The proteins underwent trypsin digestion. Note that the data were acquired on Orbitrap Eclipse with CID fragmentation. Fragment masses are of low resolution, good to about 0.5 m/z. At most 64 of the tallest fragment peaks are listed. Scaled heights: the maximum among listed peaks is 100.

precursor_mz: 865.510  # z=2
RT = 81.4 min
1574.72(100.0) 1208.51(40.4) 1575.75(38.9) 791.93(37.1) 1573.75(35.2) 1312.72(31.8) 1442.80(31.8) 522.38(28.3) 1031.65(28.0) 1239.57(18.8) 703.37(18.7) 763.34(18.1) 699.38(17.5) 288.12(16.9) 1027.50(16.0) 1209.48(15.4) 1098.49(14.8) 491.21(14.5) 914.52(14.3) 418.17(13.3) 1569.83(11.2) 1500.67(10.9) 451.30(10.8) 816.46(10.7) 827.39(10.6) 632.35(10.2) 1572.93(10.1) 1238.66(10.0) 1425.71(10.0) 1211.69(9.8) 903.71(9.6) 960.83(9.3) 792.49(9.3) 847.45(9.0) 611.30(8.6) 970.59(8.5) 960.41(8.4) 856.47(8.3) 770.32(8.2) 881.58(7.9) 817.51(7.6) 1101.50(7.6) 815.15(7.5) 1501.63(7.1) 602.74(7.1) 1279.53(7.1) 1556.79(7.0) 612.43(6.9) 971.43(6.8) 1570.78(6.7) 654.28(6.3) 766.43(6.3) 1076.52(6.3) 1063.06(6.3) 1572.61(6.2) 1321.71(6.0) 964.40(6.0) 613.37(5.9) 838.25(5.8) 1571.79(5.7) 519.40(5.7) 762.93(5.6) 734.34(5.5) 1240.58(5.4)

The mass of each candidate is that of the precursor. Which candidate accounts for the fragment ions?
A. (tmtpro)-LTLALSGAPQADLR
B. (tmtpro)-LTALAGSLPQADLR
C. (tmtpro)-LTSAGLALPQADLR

(tmtpro)-LTLALSGAPQADLR, listed as A.

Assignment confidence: 0.99
Identified fragments: {"288.12": "y2", "699.38": "y6", "770.32": "y7", "827.39": "y8", "914.52": "y9", "1027.50": "y10", "1098.49": "y11", "1211.69": "y12", "1312.72": "y13", "418.17": "b1", "519.40": "b2", "632.35": "b3", "703.37": "b4", "816.46": "b5", "903.71": "b6", "960.41": "b7", "1031.65": "b8", "1442.80": "b12", "1238.66": "b10-H2O", "1425.71": "b12-NH3", "491.21": "a2", "856.47": "precursor-H2O²⁺"}